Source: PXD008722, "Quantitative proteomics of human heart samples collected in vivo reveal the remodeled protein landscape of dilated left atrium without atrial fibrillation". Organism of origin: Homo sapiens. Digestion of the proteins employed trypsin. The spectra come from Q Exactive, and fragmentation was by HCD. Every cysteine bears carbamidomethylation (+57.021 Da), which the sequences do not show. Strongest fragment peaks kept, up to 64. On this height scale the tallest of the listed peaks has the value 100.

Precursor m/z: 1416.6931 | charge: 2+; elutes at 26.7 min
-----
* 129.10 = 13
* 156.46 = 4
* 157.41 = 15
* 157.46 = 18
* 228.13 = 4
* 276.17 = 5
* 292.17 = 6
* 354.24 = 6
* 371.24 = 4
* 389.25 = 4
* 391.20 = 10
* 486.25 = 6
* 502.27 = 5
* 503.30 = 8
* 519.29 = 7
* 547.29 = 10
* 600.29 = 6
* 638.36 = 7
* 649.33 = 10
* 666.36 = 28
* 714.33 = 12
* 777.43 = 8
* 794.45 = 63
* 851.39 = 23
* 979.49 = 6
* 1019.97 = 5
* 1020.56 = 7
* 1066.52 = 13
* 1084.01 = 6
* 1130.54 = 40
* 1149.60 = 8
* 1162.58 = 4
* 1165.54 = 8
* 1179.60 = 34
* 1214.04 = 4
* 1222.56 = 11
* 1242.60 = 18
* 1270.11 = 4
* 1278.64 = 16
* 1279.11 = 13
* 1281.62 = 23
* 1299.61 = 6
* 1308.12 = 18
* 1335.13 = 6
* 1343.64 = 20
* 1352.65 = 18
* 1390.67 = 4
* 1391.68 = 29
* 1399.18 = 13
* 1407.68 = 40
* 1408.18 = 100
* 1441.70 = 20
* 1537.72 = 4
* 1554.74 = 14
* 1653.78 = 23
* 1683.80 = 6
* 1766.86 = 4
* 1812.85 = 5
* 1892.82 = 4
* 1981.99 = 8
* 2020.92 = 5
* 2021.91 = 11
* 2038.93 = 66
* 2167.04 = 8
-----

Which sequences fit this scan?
{"FKLNYKPEEEYPDLSKHNNHMAK": "95%"}

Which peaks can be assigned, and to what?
{"486.25": "y4", "600.29": "y5", "714.33": "y6", "851.39": "y7", "979.49": "y8", "1066.52": "y9", "1179.60": "y10", "1391.68": "y12", "1554.74": "y13", "1683.80": "y14", "2038.93": "y17", "1019.97": "y17^2+", "2167.04": "y18", "1084.01": "y18^2+", "1165.54": "y19^2+", "1222.56": "y20^2+", "1279.11": "y21^2+", "276.17": "b2", "389.25": "b3", "503.30": "b4", "666.36": "b5", "794.45": "b6", "1149.60": "b9", "1278.64": "b10", "1441.70": "b11", "1653.78": "b13", "1766.86": "b14", "1981.99": "b16", "1242.60": "b20^2+", "1308.12": "b21^2+", "1343.64": "b22^2+", "129.10": "y1-18", "1162.58": "y10-17", "1537.72": "y13-17", "2020.92": "y17-18", "2021.91": "y17-17", "1214.04": "y20-17^2+", "1270.11": "y21-18^2+", "371.24": "b3-18", "649.33": "b5-17", "777.43": "b6-17", "1299.61": "b21-17^2+", "1335.13": "b22-17^2+", "638.36": "a5", "1407.68": "precursor-18^2+", "1408.18": "precursor-17^2+", "228.13": "int. LN", "292.17": "int. YK", "391.20": "int. LNY", "519.29": "int. KLNY"}

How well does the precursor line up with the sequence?
The calculated m/z equals 1416.6923; accordingly, the error equals +0.5 ppm.

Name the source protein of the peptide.
Creatine kinase M-type (CKM, P06732), residues 10 to 32.

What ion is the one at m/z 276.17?
The m/z 276.17 peak is b2, meaning the first 2 residues (FK), charge 1+.